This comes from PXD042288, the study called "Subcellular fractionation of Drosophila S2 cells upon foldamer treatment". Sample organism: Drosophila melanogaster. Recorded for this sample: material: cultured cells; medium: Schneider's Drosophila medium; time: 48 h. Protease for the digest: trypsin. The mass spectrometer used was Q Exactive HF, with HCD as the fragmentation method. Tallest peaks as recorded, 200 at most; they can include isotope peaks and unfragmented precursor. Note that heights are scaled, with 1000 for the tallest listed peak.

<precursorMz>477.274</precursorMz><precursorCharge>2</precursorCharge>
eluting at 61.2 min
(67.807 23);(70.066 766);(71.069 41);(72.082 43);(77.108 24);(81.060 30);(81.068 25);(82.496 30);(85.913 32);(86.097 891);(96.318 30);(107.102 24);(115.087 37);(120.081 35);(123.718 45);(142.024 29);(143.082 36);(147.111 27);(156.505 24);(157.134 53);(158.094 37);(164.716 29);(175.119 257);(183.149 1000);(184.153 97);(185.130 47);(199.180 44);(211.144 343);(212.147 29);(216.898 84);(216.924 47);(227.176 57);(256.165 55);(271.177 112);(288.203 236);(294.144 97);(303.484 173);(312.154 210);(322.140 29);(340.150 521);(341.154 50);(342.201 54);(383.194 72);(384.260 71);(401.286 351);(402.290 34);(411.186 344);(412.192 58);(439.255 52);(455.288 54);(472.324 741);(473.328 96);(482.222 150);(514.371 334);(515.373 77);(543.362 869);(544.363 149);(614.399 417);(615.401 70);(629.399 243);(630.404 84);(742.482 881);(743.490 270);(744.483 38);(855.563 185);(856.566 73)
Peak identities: 175.119 = y1 +R; 288.203 = y2 +L; 401.286 = y3 +I; 472.324 = y4 +A; 543.362 = y5 +A; 614.399 = y6 +A; 340.150 = b3 +[Gln->pyro-Glu]-QDL; 411.186 = b4 +A; 482.222 = b5 +A; 158.094 = y1-NH3; 271.177 = y2-NH3; 384.260 = y3-NH3; 322.140 = b3-H2O; 312.154 = a3; 383.194 = a4; 115.087 = int. AA-CO; 143.082 = int. AA; 157.134 = int. LA-CO; 185.130 = int. LA; 199.180 = int. IL-CO; 227.176 = int. IL; 256.165 = int. LAA; 86.097 = L/I immonium; 341.154 = b3 isotope; 402.290 = y3 isotope; 412.192 = b4 isotope; 473.328 = y4 isotope; 544.363 = y5 isotope; 615.401 = y6 isotope
Sequences that fit:
1. [Gln->pyro-Glu]-QDLAAAILR (prob. 99%)
Molecular formula: C42H72N12O13
Intensity explained: 53%
Cleavages seen: 6 of 8
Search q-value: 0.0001
Source protein: F-actin-capping protein subunit beta (cpb, P48603)
Position in protein: 260-268
Species: Drosophila melanogaster
Neutral mass: 952.533 Da
Residues whose order the peaks leave open: Q1-L3